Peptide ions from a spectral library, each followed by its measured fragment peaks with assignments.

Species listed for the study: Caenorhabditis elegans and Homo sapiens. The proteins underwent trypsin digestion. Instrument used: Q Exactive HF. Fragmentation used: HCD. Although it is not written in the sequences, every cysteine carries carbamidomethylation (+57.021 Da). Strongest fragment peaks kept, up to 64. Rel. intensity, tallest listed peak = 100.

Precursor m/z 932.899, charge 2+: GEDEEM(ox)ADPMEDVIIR
129.102 7
141.066 8
145.750 5
147.113 9
175.119 29 y1
181.096 5
187.070 8 b2
226.116 7
234.033 7
245.076 9 int ED
283.177 6
302.097 8 b3
303.650 40
334.108 8 int M(ox)AD
385.126 6
407.764 6
445.139 6
500.354 13 y4
542.172 7 b5-H2O
615.378 8 y5
722.404 6
894.292 6
905.143 6
972.513 100 y8
1087.540 22 y9
1088.573 8
1158.581 16 y10
1241.625 9
Confidence: secure

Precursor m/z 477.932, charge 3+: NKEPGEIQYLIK
101.071 23 imm Q
102.055 44 imm E
104.052 10
110.071 23
120.080 68
129.066 11
129.102 70 y1-H2O
130.086 53 y1-NH3
136.075 100 imm Y
143.118 16
147.113 83 y1
155.081 13
159.077 11
159.113 17
175.119 39
183.149 12
187.071 17
197.128 24
199.180 70
200.140 12
201.123 13
204.135 11
209.092 14
212.102 15
215.138 34
218.150 11
219.149 12
225.123 24
226.119 14 b2-NH3
227.175 23
228.135 15
242.150 23
243.145 20 b2
245.128 11
247.108 11
249.160 18
260.197 41 y2
277.154 23
284.124 24 int EPG
303.634 11
303.666 12
325.185 10
339.165 28
354.177 10 b3-H2O
372.186 30 b3
373.280 17 y3
390.236 11 int YLI
405.213 32 int IQY
469.232 11
486.266 73
494.297 11
508.249 10 b5-H2O
526.258 12 b5
536.340 41 y4
614.350 22
638.280 12 b6-NH3
647.378 22 y5-NH3
655.304 40 b6
664.409 19 y5
710.349 13
713.394 22
728.396 18
857.415 12
1129.772 9
Confidence: secure

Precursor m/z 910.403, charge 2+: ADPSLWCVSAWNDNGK
129.101 58 y1-H2O
136.076 74
147.113 43 y1
155.081 25
159.078 31 a2
159.091 55 imm W
163.362 28
167.081 49 int PS-H2O
171.113 31
173.128 29 int SL-CO
175.119 88
185.091 69 int PS
201.123 23 int SL
217.081 40
280.165 79 int PSL-H2O
298.175 51 int PSL
303.663 100
318.178 46 y3
353.144 36 b4-H2O
406.104 57
433.204 28 y4
466.228 27 b5-H2O
484.247 40 b5
547.244 66 y5
584.303 37
733.323 60 y6
785.462 28
804.357 27 y7
856.376 32
891.396 77 y8
990.455 57 y9
992.471 31
1150.498 58 y10
1336.571 62 y11
1337.557 46
1603.709 27
Confidence: secure

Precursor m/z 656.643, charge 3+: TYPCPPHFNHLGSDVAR
136.075 49 imm Y
147.112 19
169.060 7
169.133 9
173.128 11
175.119 28 y1
179.081 8
185.164 13
187.070 8
187.144 7
192.100 7
197.128 7
201.123 13
213.158 10
215.138 7
230.094 24
233.164 32
237.122 100 a2
243.094 19
255.145 7
258.090 42
258.143 7 int LGS
261.159 9
265.117 12 b2
272.165 44
283.141 9
290.113 10
301.186 7
303.626 8
303.666 13
308.123 7
314.131 31
325.186 7
343.197 18
345.224 18 y3
385.168 15
470.224 10
562.294 8
572.303 12
601.339 8
604.302 22 y6
626.811 11 y11 2+
675.343 10 y12 2+
688.371 7
717.391 9 y7
723.865 28 y13 2+
764.346 8
774.439 10
775.433 11
776.392 19
789.416 7
799.430 8
854.448 7 y8
889.478 12
890.471 13
968.498 8 y9
990.516 7
995.549 9
1003.541 11
1040.519 18
1051.478 24
1100.608 6
1115.558 10 y10
1349.684 7 y12
Confidence: secure

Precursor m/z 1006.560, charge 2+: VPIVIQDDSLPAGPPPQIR
147.113 15
159.091 17
169.134 17 a2
175.119 15 y1
183.149 22 int PI-CO
197.129 30 b2
201.124 13 int SL
211.143 28 int PI
213.088 14
227.102 28
233.129 13
234.146 13
272.172 13
273.134 21
303.629 52
303.672 36
310.176 13
310.211 65 b3
340.187 32
381.284 17 a4
390.166 15
409.281 34 b4
423.294 16 int PIVI
616.347 12
707.411 20 y6
764.445 14 y7
932.533 100 y9
1132.643 22 y11
1473.762 15
1490.756 25 y14
1603.829 30 y15
1604.872 17
1970.286 13
Confidence: secure

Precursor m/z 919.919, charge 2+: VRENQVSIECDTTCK
129.102 20 y1-H2O
135.481 14
145.529 13
147.113 20 y1
246.545 12
303.652 100
307.142 59 y2
408.191 27 y3
509.237 16 y4
554.408 15
603.917 15
726.390 19 b6
926.503 26 b8
1055.555 26 b9
1113.464 18 y9
1330.598 36 b11
1331.620 25
1864.617 17
Confidence: secure